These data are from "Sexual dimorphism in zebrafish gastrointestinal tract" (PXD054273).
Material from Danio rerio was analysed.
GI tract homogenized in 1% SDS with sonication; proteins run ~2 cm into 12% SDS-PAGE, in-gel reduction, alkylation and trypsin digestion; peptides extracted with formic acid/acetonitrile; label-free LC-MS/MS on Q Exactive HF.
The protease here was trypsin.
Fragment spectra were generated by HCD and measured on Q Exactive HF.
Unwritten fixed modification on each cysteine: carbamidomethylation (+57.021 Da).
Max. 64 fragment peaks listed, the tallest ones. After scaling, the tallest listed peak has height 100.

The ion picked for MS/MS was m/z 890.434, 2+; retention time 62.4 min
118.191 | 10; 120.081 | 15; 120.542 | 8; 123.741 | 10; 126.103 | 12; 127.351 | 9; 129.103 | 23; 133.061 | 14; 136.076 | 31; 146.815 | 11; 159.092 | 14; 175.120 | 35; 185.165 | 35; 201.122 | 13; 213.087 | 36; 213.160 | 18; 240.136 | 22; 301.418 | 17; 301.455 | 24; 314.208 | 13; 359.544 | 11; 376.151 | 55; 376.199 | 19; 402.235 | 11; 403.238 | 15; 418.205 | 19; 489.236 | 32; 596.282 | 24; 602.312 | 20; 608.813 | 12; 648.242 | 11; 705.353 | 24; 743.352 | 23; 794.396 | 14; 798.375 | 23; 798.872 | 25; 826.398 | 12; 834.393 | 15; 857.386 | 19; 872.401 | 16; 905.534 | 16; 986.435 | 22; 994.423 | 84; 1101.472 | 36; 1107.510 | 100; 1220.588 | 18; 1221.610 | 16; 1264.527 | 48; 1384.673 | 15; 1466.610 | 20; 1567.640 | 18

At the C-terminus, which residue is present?
R, arginine.

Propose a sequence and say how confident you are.
IAPDYILCESSIQDR
Posterior probability: 99%
Other candidates: n/a

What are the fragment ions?
  136.076 imm. Y
  175.120 y1
  376.151 internal PDY
  418.205 y3
  489.236 internal PDYI
  705.353 y6
  798.375 y13^2
  798.872 y13^2 isotope
  834.393 y7
  994.423 y8
  1107.510 y9
  1220.588 y10

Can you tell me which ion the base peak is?
Peak m/z 1107.510 -> y9: the last 9 residues (LCESSIQDR), charge 1+.

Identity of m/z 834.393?
Peak m/z 834.393 -> y7: the last 7 residues (ESSIQDR), charge 1+.

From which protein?
Aldehyde dehydrogenase family 3 member A2a isoform X1 (aldh3a2a, A0A8M3ASN0), residues 245 to 259.